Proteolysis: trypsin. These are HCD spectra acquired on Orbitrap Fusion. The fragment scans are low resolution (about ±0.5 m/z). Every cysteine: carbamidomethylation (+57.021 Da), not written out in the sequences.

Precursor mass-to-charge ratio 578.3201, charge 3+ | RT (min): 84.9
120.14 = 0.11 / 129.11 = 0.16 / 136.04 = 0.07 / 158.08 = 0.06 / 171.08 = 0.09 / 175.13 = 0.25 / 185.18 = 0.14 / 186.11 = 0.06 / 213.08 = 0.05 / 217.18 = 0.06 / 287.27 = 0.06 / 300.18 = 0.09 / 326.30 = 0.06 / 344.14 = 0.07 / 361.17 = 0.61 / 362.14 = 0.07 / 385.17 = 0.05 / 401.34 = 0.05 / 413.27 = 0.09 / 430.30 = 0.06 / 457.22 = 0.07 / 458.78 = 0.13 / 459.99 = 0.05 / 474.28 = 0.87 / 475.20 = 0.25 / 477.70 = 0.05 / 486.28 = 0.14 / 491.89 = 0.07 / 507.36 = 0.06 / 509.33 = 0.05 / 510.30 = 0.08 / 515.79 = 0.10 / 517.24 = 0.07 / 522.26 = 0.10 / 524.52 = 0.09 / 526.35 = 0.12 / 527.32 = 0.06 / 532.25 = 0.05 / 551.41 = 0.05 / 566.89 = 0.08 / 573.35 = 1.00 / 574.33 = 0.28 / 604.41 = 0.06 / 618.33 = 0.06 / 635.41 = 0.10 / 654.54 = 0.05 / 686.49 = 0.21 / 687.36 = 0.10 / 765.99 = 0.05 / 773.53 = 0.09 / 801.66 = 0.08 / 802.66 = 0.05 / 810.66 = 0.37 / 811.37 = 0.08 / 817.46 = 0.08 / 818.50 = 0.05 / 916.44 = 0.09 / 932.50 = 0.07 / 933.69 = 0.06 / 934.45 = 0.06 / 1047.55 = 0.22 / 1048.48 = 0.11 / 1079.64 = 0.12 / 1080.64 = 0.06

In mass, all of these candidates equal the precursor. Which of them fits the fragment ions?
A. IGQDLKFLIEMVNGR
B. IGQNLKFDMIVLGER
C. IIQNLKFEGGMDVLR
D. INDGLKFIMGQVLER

IGQNLKFDMIVLGER, labeled B. Counting the matched b and y ions gives 7 for A, 22 for B, 3 for C and 3 for D.

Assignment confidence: 0.99
Labelled peaks:
- immonium F, 120.14
- y1-NH3, 158.08
- b2, 171.08
- y1, 175.13
- y3-NH3, 344.14
- y3, 361.17
- y3 isotope, 362.14
- b7++, 401.34
- b4, 413.27
- y4-NH3, 457.22
- b8++, 458.78
- y4, 474.28
- y4 isotope, 475.20
- b5-NH3, 509.33
- b9++, 524.52
- b5, 526.35
- y5, 573.35
- y5 isotope, 574.33
- y10++, 604.41
- b6, 654.54
- y6, 686.49
- y6 isotope, 687.36
- y14++, 810.66
- y7, 817.46
- y7 isotope, 818.50
- b8, 916.44
- y8, 932.50
- b9, 1047.55
- b9 isotope, 1048.48
- y9, 1079.64
- y9 isotope, 1080.64